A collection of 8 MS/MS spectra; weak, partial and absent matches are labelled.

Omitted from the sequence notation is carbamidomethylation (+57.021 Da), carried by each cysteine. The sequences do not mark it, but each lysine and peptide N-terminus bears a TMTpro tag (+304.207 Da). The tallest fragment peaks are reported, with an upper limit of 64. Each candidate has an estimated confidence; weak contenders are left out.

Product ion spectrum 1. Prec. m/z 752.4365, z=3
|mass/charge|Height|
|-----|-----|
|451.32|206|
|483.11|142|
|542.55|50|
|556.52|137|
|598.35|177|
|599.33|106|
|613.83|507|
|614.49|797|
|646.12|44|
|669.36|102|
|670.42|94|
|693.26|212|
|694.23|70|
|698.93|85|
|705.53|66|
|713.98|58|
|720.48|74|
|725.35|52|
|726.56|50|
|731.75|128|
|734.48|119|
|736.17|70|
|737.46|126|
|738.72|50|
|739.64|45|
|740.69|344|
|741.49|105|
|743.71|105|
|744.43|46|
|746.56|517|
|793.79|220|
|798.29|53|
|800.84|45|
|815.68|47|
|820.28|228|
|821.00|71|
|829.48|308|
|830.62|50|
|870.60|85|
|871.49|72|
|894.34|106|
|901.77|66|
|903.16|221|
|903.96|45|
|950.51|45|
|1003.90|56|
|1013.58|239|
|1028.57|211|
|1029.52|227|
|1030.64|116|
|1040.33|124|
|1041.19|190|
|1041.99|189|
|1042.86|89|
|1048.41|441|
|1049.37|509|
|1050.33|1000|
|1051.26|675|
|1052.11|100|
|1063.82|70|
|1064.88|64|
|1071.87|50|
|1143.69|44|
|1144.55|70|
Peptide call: KVQFDGTN[Deamidated]SAFK (0.65); alternatively KVQ[Deamidated]FDGTNSAFK (0.25)
The fragments leave the site open.
Protein's organism: Homo sapiens
Explained peaks, taking the likeliest candidate: 451.32 -> y1 | 483.11 -> b3^2 | 556.52 -> b4^2 | 598.35 -> y2 | 613.83 -> b5^2 | 669.36 -> y3 | 693.26 -> b7^2 | 737.46 -> b1 | 746.56 -> parent-H2O^3 | 793.79 -> b9^2 | 829.48 -> b10^2 | 903.16 -> b11^2 | 1029.52 -> y7 | 1030.64 -> y7 isotope | 1144.55 -> y8

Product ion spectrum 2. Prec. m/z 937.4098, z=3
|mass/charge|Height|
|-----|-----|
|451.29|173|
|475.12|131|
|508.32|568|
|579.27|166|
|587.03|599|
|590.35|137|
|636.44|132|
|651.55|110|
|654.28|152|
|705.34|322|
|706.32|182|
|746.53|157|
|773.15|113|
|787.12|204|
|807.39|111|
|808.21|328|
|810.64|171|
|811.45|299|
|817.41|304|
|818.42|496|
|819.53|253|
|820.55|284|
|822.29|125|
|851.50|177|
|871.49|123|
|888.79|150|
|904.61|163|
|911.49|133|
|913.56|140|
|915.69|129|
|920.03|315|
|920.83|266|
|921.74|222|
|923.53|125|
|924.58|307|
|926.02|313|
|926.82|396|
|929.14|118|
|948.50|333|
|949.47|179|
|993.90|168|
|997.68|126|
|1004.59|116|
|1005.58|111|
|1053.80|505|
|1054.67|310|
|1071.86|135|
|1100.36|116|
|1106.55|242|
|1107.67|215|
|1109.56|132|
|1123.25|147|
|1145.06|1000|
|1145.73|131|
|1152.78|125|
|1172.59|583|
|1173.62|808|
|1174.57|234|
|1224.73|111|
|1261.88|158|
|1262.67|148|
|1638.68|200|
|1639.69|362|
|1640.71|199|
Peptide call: N[Deamidated]SFYMGTCQDEPEQLDDWNR (0.98)
Mods: deamidation on N1
Calculated monoisotopic mass: 2809.1921 Da
Matched intensity: 36%
Bond coverage: 12 of 19
Protein's organism: Homo sapiens
Order not shown by the fragments: N1-S2, G6-T7, Q9-D10, P12-Q14, D17-W18, N19-R20
Explained peaks: 587.03 -> y9^2 | 590.35 -> y4 | 636.44 -> b3-H2O | 651.55 -> y10^2 | 654.28 -> b3 | 705.34 -> y5 | 706.32 -> y5 isotope | 746.53 -> b10-H2O^2 | 773.15 -> y12^2 | 817.41 -> b4 | 818.42 -> y6 | 819.53 -> y6 isotope | 948.50 -> b5 | 949.47 -> b5 isotope | 997.68 -> y16^2 | 1053.80 -> b15^2 | 1106.55 -> b7 | 1107.67 -> b7 isotope | 1152.78 -> y18^2 | 1172.59 -> y9 | 1261.88 -> b18^2 | 1638.68 -> b11

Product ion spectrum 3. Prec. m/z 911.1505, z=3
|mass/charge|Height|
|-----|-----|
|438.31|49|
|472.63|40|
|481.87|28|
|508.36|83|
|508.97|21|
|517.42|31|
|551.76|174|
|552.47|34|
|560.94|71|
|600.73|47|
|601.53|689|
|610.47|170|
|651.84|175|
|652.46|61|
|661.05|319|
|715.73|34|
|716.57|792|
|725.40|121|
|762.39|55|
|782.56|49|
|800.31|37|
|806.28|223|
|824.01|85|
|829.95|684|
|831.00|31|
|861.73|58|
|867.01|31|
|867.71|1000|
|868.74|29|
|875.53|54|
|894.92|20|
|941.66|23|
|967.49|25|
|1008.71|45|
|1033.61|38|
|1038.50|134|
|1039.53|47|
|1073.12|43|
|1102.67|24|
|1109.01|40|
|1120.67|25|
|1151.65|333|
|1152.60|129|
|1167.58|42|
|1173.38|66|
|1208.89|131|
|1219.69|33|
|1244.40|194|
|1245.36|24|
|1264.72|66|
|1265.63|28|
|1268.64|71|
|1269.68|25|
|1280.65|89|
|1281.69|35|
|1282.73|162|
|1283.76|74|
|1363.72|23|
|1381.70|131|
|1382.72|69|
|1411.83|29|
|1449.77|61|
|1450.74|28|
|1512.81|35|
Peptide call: SPSWISASVTEPLEQVEAEAALL (0.90)
Mods: only the fixed ones
Calculated monoisotopic mass: 2730.4288 Da
Matched intensity: 33%
Bond coverage: 11 of 22
Protein's organism: Homo sapiens
Termini: one end was not made by the enzyme
Order not shown by the fragments: S1-W4, S6-A7, P12-V16, A18-A20
Explained peaks: 610.47 -> b9^2 | 661.05 -> b10^2 | 716.57 -> y7 or b11-H2O^2 | 725.40 -> b11^2 | 762.39 -> b4 | 875.53 -> b5 | 1008.71 -> b16^2 | 1033.61 -> b7 | 1073.12 -> b17^2 | 1102.67 -> b8-H2O | 1120.67 -> b8 | 1208.89 -> b20^2 | 1219.69 -> b9 | 1244.40 -> b21^2 | 1264.72 -> y12-H2O | 1265.63 -> y12-H2O isotope | 1282.73 -> y12 | 1283.76 -> y12 isotope | 1411.83 -> y13 | 1449.77 -> b11 | 1450.74 -> b11 isotope | 1512.81 -> y14

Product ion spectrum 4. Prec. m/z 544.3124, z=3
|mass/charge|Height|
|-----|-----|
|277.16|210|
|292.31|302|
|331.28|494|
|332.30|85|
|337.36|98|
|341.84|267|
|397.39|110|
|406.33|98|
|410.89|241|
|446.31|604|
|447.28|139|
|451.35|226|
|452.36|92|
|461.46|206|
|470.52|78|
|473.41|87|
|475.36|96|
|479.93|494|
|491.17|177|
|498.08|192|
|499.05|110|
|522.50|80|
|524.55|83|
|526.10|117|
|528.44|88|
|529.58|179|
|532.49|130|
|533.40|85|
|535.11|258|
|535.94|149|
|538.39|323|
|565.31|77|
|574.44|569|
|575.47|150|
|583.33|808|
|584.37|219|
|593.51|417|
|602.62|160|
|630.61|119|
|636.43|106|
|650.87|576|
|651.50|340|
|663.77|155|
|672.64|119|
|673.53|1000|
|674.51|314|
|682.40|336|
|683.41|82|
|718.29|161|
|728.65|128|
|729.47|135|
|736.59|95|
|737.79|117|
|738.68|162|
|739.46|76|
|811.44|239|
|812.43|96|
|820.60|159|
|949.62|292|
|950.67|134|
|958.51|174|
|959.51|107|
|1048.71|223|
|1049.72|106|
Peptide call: GVLVFEVHN[Deamidated]GVR (0.99)
Mods: deamidation on N9
Calculated monoisotopic mass: 1629.9163 Da
Matched intensity: 67%
Bond coverage: 8 of 11
Protein's organism: Homo sapiens
Order not shown by the fragments: G1-V2, G10-R12
Explained peaks: 292.31 -> y5^2 | 331.28 -> y3 | 341.84 -> y6^2 | 406.33 -> y7^2 | 446.31 -> y4 | 447.28 -> y4 isotope | 461.46 -> b2 | 475.36 -> b6^2 | 479.93 -> y8^2 | 529.58 -> y9^2 | 538.39 -> parent-H2O^3 | 565.31 -> y5-H2O | 574.44 -> b3 | 575.47 -> b3 isotope | 583.33 -> y5 | 584.37 -> y5 isotope | 593.51 -> b8^2 | 650.87 -> b9^2 | 673.53 -> b4 | 674.51 -> b4 isotope | 682.40 -> y6 | 683.41 -> y6 isotope | 811.44 -> y7 | 812.43 -> y7 isotope | 820.60 -> b5 | 949.62 -> b6 | 950.67 -> b6 isotope | 958.51 -> y8 | 959.51 -> y8 isotope | 1048.71 -> b7 | 1049.72 -> b7 isotope

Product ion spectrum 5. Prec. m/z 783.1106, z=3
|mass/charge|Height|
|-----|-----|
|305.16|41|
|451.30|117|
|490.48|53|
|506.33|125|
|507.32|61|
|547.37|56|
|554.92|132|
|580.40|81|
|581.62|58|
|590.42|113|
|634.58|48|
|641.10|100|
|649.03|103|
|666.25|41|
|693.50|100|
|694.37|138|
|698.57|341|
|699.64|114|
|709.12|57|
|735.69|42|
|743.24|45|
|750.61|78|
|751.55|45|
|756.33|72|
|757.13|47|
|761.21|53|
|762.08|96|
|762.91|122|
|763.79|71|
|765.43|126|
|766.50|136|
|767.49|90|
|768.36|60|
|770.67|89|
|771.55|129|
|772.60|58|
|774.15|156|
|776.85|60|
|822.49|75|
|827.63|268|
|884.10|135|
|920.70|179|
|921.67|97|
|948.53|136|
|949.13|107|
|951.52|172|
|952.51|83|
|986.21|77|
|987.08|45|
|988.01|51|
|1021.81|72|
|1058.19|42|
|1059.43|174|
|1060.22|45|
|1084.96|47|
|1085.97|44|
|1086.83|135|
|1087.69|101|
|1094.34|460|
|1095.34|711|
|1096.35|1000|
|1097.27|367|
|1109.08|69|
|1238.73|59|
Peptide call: AGNKEATDEELEK via the M+1 peak (0.99)
Mods: only the fixed ones
Calculated monoisotopic mass: 2345.2896 Da
Matched intensity: 28%
Bond coverage: 11 of 12
Protein's organism: Homo sapiens
Order not shown by the fragments: G2-N3
Explained peaks: 451.30 -> y1 | 490.48 -> b4^2 | 547.37 -> b3 | 554.92 -> b5^2 | 580.40 -> y2 | 590.42 -> b6^2 | 641.10 -> b7^2 | 693.50 -> y3 | 698.57 -> b8^2 | 762.91 -> b9^2 | 776.85 -> parent-H2O^3 | 822.49 -> y4 | 827.63 -> b10^2 | 884.10 -> b11^2 | 948.53 -> b12^2 or y11-H2O^2 | 951.52 -> y5 | 952.51 -> y5 isotope | 986.21 -> y12^2 | 1238.73 -> y8

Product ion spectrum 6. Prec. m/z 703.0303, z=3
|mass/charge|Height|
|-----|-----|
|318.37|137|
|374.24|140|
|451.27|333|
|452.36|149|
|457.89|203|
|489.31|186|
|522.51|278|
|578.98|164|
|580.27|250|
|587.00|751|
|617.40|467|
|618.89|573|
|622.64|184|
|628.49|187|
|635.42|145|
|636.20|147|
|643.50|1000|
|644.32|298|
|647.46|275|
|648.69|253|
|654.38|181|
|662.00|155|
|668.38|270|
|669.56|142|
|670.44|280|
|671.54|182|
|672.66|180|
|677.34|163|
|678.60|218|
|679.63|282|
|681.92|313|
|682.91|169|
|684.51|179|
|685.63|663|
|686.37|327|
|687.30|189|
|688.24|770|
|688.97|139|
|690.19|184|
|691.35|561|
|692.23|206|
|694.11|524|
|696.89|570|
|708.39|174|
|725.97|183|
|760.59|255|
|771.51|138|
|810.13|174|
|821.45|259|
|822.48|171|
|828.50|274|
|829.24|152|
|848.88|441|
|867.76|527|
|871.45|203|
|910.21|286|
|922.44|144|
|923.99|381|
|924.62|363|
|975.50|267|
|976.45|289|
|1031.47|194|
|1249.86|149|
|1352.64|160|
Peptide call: ALQHCEELIQQYNR via the M+1 peak (0.85); alternatively none of these (0.15)
Mods: only the fixed ones
Calculated monoisotopic mass: 2105.0649 Da
Matched intensity: 25%
Bond coverage: 9 of 13
Protein's organism: Homo sapiens
Order not shown by the fragments: A1-L2, Q11-R14
Explained peaks: 457.89 -> b5^2 | 489.31 -> b2 | 522.51 -> b6^2 | 580.27 -> y4 | 587.00 -> b7^2 | 617.40 -> b3 | 643.50 -> b8^2 | 696.89 -> parent-H2O^3 | 708.39 -> y5 | 821.45 -> y6 | 822.48 -> y6 isotope | 1352.64 -> y10

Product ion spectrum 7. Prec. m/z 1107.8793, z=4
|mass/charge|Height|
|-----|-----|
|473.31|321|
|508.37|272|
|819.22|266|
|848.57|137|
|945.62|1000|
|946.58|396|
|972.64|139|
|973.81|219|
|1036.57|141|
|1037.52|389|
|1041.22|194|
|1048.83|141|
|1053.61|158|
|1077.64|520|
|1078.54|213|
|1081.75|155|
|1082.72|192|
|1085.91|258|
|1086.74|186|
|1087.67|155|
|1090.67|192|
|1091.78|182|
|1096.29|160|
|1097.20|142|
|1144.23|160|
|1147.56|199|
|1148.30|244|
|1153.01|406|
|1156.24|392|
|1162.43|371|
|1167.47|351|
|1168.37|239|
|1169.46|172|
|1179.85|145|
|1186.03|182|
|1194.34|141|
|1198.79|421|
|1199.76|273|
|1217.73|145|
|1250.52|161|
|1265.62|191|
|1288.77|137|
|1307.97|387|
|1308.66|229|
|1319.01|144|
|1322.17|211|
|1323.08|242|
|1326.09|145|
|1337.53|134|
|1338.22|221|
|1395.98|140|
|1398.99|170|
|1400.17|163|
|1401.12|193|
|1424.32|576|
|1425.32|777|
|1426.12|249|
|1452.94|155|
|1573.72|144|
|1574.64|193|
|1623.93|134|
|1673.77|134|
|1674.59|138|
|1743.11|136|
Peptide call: LGGVNNILLPQGRPPVFQQ[Deamidated]PVIFLGADVTHPPAGDGK (0.20); alternatively LGGVNNILLPQGRPPVFQ[Deamidated]QPVIFLGADVTHPPAGDGK (0.20); alternatively LGGVNNILLPQGRPPVFQQPVIFLGADVTHPPAGDGK via the M+1 peak (0.10); alternatively LGGVNN[Deamidated]ILLPQGRPPVFQQPVIFLGADVTHPPAGDGK (0.10); alternatively none of these (0.40)
Explained peaks, taking the likeliest candidate: 473.31 -> y7^2 | 508.37 -> y2 | 819.22 -> b13^2 | 848.57 -> y6 | 945.62 -> y7 | 946.58 -> y7 isotope | 972.64 -> b7 | 1077.64 -> y28^3 | 1082.72 -> y8 | 1153.01 -> y30^3 | 1162.43 -> b30^3 | 1198.79 -> b9 | 1199.76 -> b9 isotope | 1250.52 -> y21^2 or b33^3 | 1307.97 -> b35^3 | 1319.01 -> y35^3 | 1395.98 -> b23^2 or a11

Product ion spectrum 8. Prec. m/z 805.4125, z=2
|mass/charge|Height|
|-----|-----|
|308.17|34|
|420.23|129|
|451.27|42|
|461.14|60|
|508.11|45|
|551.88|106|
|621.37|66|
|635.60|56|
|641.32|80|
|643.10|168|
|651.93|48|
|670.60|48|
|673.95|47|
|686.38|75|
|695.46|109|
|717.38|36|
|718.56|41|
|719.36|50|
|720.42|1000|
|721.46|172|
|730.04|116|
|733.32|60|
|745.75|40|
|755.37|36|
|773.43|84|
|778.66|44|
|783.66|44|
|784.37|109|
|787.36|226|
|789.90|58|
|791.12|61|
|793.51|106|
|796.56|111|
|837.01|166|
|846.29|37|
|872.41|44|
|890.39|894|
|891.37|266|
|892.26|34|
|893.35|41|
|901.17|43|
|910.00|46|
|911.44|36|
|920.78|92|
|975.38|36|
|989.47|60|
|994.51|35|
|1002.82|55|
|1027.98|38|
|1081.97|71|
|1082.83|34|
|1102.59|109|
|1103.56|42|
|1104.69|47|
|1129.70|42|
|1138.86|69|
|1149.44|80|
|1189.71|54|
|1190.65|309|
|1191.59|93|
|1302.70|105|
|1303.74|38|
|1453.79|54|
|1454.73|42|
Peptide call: GVCVPN[Deamidated]GLSLSSD (0.90)
Mods: deamidation on N6
Calculated monoisotopic mass: 1608.7990 Da
Matched intensity: 47%
Bond coverage: 6 of 12
Protein's organism: Homo sapiens
Order not shown by the fragments: G1-V2, C3-V4, N6-L8, S11-D13
Explained peaks: 308.17 -> y3 | 508.11 -> y5 | 720.42 -> b4 | 721.46 -> b4 isotope | 793.51 -> y8 | 796.56 -> parent-H2O^2 | 872.41 -> y9-H2O | 890.39 -> y9 | 891.37 -> y9 isotope | 1102.59 -> b8 | 1103.56 -> b8 isotope | 1149.44 -> y11 | 1189.71 -> b9 | 1302.70 -> b10 | 1303.74 -> b10 isotope

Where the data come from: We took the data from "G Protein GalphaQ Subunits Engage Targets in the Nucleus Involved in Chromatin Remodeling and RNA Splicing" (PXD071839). The specimen is from Homo sapiens. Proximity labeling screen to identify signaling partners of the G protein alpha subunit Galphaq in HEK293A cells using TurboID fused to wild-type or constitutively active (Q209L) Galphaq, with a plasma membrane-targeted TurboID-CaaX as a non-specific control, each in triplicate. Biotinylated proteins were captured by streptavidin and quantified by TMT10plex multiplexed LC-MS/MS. Sample details: strain: HEK293A; material: cells; extract: streptavidin pulldown of biotinylated proteins; multiplexed conditions: Galphaq(Q209L)-TurboID, Galphaq(wild type)-TurboID, TurboID-CaaX control. The digest was prepared with trypsin. Tandem mass spectra were obtained on Orbitrap Fusion by means of CID fragmentation. Fragment tolerance: 0.5 m/z.